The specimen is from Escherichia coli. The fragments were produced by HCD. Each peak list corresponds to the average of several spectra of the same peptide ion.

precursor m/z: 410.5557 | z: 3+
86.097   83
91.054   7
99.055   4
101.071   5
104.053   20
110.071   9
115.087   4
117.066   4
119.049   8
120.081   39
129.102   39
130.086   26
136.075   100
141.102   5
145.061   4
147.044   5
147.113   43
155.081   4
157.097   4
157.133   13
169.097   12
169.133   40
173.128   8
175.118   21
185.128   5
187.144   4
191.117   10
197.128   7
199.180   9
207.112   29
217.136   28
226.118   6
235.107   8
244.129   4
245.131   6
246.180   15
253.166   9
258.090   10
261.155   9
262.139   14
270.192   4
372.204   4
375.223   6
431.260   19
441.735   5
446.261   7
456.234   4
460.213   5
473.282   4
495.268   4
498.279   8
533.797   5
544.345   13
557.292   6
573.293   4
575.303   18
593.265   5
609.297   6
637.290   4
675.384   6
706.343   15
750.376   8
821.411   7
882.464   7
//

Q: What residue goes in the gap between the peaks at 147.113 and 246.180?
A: Measured gap 99.067 versus residue mass 99.068: a match to valine (V).

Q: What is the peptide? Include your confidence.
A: YALTYRSEVK
Confidence: 0.99

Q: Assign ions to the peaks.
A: 86.10 = imm(L/I), 129.10 = y1-H2O+, 130.09 = y1-NH3+, 136.08 = imm(Y), 147.11 = y1+, 157.13 = internal AL-CO, 185.13 = internal AL, 207.11 = a2+, 235.11 = b2+, 246.18 = y2+, 375.22 = y3+, 441.74 = y7++, 498.28 = y8++, 533.80 = y9++, 882.46 = y7+

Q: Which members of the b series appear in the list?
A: b2.

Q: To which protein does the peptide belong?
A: Long-chain fatty acid transport protein (fadL, P10384), residues 248 to 257.